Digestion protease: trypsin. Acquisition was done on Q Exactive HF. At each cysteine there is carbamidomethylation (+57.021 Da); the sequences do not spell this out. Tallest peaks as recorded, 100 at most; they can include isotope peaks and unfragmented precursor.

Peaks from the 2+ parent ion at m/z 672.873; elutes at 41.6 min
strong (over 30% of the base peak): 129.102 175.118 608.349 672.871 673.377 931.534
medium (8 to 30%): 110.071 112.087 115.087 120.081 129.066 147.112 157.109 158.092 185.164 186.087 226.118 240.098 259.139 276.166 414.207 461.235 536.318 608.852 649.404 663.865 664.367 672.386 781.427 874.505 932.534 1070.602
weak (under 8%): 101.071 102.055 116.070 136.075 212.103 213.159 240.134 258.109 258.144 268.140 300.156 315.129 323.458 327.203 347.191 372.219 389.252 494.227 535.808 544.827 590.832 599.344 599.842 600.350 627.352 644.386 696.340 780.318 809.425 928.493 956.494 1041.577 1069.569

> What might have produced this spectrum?
#1 EQRGPQIFLTR: near certain

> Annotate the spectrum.
175.118 → y1
276.166 → y2
389.252 → y3
536.318 → y4
649.404 → y5
874.505 → y7
931.534 → y8
608.349 → y10++
258.109 → b2
414.207 → b3
696.340 → b6
809.425 → b7
956.494 → b8
1069.569 → b9
157.109 → y1-H2O
158.092 → y1-NH3
259.139 → y2-NH3
372.219 → y3-NH3
1070.602 → y9-NH3
535.808 → y9-NH3++
599.344 → y10-H2O++
599.842 → y10-NH3++
240.098 → b2-H2O
102.055 → a1
781.427 → a7
928.493 → a8
1041.577 → a9
663.865 → precursor-H2O++
672.871 → precursor++
226.118 → int. PQ
101.071 → imm Q
112.087 → imm R-NH3
120.081 → imm F
608.852 → y10++ iso1
664.367 → precursor-H2O++ iso1
673.377 → precursor++ iso1
932.534 → y8 iso1

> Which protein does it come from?
Transcription termination/antitermination protein NusA (nusA, A0A1I7NTK1, Hyphomicrobium facile), residues 196 to 206 (other genes whose proteins hold it: 1).

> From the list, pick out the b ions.
b2, b3, b6, b7, b8 and b9.

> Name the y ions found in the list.
y1, y2, y3, y4, y5, y7, y8 and y10.

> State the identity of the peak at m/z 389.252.
What appears at m/z 389.252 is y3, namely the last 3 residues (LTR), charge 1+.